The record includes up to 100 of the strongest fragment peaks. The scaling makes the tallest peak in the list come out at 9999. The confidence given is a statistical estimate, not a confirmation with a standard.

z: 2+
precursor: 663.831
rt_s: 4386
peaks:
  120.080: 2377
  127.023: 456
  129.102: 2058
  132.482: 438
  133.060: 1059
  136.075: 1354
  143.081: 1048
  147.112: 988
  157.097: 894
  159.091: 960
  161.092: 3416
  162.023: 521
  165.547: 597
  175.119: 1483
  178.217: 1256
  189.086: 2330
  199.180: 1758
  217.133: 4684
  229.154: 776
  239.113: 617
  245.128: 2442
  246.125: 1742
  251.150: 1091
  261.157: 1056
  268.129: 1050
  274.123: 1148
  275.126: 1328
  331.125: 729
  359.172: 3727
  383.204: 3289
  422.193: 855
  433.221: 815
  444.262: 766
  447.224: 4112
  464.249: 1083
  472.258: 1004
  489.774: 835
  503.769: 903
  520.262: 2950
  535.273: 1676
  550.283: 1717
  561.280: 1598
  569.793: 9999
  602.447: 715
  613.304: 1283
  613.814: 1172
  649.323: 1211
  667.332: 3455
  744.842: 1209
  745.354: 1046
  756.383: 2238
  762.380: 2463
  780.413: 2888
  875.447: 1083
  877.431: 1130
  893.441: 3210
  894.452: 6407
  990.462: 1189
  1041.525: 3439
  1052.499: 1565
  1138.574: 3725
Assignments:
ion	m/z
immonium F	120.080
y1	133.060
a2	161.092
b2	189.086
internal PF-CO	217.133
internal PF	245.128
internal HI	251.150
internal LF	261.157
b3-H2O	268.129
internal HH	275.126
internal PFN	359.172
y3	383.204
internal FHH	422.193
y4	520.262
internal LFHH	535.273
y9-NH3^2+	561.280
y9^2+	569.793
y10^2+	613.304
y5	667.332
internal PFNLFH	756.383
y6	780.413
y7-NH3	877.431
y7	894.452
y8	1041.525
y9	1138.574
Interpretation: TSPFNLFHHIN
Confidence: very high
Competing matches: n/a
Explained intensity: 61% | Backbone bonds with an ion: 9 of 10 | Protein: Retinoid isomerohydrolase (RPE65, Q16518) | Species: Homo sapiens | Neutral mass: 1325.647 Da | Order not fixed by the main ion series: H9-I10

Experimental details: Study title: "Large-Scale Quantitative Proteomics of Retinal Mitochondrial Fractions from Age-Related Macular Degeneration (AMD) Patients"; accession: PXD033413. Sample: Homo sapiens. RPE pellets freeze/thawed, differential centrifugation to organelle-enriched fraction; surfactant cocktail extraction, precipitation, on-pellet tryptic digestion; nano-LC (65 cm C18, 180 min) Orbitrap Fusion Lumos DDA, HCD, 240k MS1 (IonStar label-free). The sample: material: retinal pigment epithelium, organelle-enriched fraction; clinical group: early AMD (Minnesota Grading System stage 2). Proteolysis was carried out with trypsin. Mass spectrometer: Orbitrap Fusion Lumos.